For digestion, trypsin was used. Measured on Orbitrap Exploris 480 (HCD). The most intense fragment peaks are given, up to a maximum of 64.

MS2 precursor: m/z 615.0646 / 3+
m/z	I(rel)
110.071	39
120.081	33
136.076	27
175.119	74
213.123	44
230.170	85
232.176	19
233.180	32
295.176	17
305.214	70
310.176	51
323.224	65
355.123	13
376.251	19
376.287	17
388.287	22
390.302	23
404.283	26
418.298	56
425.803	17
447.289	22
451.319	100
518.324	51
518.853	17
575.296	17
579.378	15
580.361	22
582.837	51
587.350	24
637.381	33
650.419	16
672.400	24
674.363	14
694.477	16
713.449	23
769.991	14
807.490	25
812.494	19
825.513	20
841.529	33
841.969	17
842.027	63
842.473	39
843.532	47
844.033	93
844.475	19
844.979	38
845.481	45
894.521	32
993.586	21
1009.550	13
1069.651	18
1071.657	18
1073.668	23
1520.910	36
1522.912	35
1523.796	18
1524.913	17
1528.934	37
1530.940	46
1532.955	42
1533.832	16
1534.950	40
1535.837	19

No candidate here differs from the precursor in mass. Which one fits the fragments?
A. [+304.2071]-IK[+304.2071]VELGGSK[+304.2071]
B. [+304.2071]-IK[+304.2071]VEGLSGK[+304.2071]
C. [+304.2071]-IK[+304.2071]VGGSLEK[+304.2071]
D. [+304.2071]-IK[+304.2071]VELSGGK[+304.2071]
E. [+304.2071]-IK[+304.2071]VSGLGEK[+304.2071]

E

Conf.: confident, 99%
Peak identities:
305.21  tag ion
390.30  a1
418.30  b1
425.80  b2²⁺
451.32  y1
518.85  b4²⁺
580.36  y2
637.38  y3
713.45  y8²⁺
807.49  y5
894.52  y6
993.59  y7